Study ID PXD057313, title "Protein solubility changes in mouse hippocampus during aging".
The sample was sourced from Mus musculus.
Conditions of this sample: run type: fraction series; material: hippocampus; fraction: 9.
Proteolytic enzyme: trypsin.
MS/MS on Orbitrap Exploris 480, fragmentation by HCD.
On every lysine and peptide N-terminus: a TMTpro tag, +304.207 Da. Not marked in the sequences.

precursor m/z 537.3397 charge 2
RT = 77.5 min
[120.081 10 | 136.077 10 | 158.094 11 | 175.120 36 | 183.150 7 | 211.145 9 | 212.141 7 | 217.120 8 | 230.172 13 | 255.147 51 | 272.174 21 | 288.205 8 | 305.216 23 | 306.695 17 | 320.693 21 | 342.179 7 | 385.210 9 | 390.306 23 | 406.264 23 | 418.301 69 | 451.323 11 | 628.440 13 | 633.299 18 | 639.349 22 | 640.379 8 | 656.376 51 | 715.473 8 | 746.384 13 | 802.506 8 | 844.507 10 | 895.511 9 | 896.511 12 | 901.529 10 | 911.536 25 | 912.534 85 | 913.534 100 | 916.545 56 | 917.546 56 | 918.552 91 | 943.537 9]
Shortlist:
1. LPLSSPR (prob. 98%)
PTMs: only the fixed ones
Calculated mass: 1072.6565 Da
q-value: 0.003
Source protein: Protocadherin 17 (Pcdh17, Q5HZI5)
Residues: 802-808
Precursor neutral mass: 1072.665 Da
Order taken from the database: P2-L3
Peak labels: y1 at 175.12 | y2 at 272.17 | y6 at 656.38 | b1 at 418.30 | b3 at 628.44 | b4 at 715.47 | b5 at 802.51 | y1-NH3 at 158.09 | y2-NH3 at 255.15 | y3-NH3 at 342.18 | y6-NH3 at 639.35 | a1 at 390.31 | PLSS internal at 385.21 | intact tag at 305.22